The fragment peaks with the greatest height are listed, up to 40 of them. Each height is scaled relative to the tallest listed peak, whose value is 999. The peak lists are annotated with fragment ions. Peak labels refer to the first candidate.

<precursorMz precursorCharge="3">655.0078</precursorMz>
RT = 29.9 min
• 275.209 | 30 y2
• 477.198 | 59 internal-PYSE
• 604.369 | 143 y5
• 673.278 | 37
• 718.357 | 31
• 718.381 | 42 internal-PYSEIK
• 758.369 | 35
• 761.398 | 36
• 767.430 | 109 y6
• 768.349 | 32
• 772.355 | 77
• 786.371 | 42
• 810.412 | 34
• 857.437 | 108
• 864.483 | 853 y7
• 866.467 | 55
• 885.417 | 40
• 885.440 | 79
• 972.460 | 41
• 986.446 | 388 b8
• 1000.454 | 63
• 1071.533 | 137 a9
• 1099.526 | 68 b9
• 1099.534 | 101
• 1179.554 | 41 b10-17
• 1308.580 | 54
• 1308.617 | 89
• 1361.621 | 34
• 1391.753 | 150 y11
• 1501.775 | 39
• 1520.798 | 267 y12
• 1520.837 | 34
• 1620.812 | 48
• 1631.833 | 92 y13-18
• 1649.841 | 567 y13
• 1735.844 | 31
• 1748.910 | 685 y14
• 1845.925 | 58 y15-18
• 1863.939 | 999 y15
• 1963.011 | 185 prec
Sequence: VDVEEEREIPYSEIKK
Confidence in the match: confident, 99%
Modified residues: none; Molecular formula: C86H139N21O31; Precursor error: +3.6 ppm; Explained intensity: 81%; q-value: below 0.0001; From protein: Ribosome maturation factor RimP (rimP, A0A3M7LED1); Protein positions: 133-148; Precursor neutral mass: 1962.002 Da

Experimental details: Species sampled: Chryseobacterium nematophagum. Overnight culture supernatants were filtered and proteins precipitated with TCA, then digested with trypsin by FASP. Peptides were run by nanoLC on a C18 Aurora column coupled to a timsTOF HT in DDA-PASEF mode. Conditions of this sample: material: culture supernatant (secreted proteins); time: overnight culture; extract: TCA precipitation. Proteolysis was carried out with trypsin. The peptides were measured on timsTOF HT.